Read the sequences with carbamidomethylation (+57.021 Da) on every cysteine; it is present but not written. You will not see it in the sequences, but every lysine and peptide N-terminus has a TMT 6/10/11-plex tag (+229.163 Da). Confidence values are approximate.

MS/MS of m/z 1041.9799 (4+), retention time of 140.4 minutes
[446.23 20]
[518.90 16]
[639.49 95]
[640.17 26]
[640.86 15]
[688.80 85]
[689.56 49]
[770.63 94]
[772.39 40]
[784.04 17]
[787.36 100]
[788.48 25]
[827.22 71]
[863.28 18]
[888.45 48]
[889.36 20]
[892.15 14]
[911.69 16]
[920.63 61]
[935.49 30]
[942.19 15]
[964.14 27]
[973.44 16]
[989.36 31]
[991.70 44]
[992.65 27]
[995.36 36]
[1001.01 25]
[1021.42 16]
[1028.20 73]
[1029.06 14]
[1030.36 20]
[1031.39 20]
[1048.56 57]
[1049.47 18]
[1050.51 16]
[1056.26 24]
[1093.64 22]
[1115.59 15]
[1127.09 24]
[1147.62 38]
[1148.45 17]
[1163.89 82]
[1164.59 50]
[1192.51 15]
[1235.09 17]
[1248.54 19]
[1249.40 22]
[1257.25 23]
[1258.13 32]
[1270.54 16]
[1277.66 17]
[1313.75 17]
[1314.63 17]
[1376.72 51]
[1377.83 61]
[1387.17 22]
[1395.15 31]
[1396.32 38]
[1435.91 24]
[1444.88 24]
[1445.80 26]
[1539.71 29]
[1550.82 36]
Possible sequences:
#1 APDSTAYTQLVYLDDVEQSGSECGTTVCTPEDSALR	99%
Mods: only the fixed ones
Error: -2.0 ppm
Intensity explained: 46%
Backbone bonds with an ion: 19 of 35
Protein: Protein FAM171A1 (FAM171A1, Q5VUB5)
Protein positions: 779-814
Protein's organism: Homo sapiens
Order taken from the database: A1-A6, D14-E17, S21-E22, C23-T25, P30-D32, S33-R36
Assignments:
[446.23 20] (y4)
[518.90 16] (b8++)
[639.49 95] (?)
[640.17 26] (?)
[640.86 15] (?)
[688.80 85] (?)
[689.56 49] (?)
[770.63 94] (?)
[772.39 40] (b6)
[784.04 17] (y14++)
[787.36 100] (y7)
[788.48 25] (y7 M+1)
[827.22 71] (?)
[863.28 18] (?)
[888.45 48] (y8)
[889.36 20] (y8 M+1)
[892.15 14] (y16++)
[911.69 16] (?)
[920.63 61] (y17++)
[935.49 30] (b7)
[942.19 15] (?)
[964.14 27] (y18++)
[973.44 16] (?)
[989.36 31] (?)
[991.70 44] (?)
[992.65 27] (?)
[995.36 36] (?)
[1001.01 25] (?)
[1021.42 16] (?)
[1028.20 73] (y19++)
[1029.06 14] (?)
[1030.36 20] (?)
[1031.39 20] (?)
[1048.56 57] (y9)
[1049.47 18] (y9 M+1)
[1050.51 16] (?)
[1056.26 24] (?)
[1093.64 22] (?)
[1115.59 15] (?)
[1127.09 24] (?)
[1147.62 38] (y10)
[1148.45 17] (y10 M+1)
[1163.89 82] (b19++)
[1164.59 50] (b9)
[1192.51 15] (b20++)
[1235.09 17] (?)
[1248.54 19] (y11)
[1249.40 22] (?)
[1257.25 23] (y23++)
[1258.13 32] (?)
[1270.54 16] (?)
[1277.66 17] (b10)
[1313.75 17] (y24++)
[1314.63 17] (?)
[1376.72 51] (b11)
[1377.83 61] (?)
[1387.17 22] (?)
[1395.15 31] (y25++)
[1396.32 38] (?)
[1435.91 24] (?)
[1444.88 24] (y26++)
[1445.80 26] (?)
[1539.71 29] (b12)
[1550.82 36] (?)

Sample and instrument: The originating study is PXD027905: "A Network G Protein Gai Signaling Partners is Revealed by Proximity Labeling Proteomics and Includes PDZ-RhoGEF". Sample from Homo sapiens. The proteins had been digested by trypsin. Measured on Orbitrap Fusion (CID). Fragments were measured at unit resolution, so match them within 0.5 m/z.